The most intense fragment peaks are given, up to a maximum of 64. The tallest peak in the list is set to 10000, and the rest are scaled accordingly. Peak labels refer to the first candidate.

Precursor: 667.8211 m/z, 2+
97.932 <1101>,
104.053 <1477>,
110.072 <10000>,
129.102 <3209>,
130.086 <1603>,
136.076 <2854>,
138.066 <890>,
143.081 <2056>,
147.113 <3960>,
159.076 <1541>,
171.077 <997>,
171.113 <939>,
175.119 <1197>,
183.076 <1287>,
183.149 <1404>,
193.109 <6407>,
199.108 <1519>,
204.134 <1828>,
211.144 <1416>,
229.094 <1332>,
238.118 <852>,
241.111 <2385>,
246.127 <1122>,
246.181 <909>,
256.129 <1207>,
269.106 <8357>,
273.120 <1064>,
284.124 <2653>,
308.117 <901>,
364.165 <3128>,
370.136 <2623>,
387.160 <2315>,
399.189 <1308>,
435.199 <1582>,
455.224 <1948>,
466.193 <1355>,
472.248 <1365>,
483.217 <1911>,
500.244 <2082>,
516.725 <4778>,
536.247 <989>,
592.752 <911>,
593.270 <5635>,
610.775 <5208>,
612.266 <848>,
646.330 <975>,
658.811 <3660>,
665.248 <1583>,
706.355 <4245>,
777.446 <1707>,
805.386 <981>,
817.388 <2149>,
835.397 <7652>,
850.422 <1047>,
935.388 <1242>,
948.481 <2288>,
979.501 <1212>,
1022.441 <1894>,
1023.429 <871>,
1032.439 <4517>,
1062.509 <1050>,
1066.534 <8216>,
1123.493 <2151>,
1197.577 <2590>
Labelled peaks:
175.119  y1
777.446  y7
979.501  y9
1066.534  y10
1197.577  y11
269.106  b2
241.111  a2
658.811  parent-H2O^2
104.053  immonium M
110.072  immonium H
Best hit: HMSSDSLLSTTR
Est. probability: 90%
Other contenders: none close
Modified residues: none
Chemical formula: C53H91N17O21S
Precursor error: -1.5 ppm
Share of listed intensity explained: 26%
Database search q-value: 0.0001
Measured neutral mass: 1333.628 Da

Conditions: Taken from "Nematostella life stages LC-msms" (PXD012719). The analysed material came from Nematostella vectensis. Digestion: trypsin. For these measurements the instrument was Q Exactive and fragmentation was done by HCD.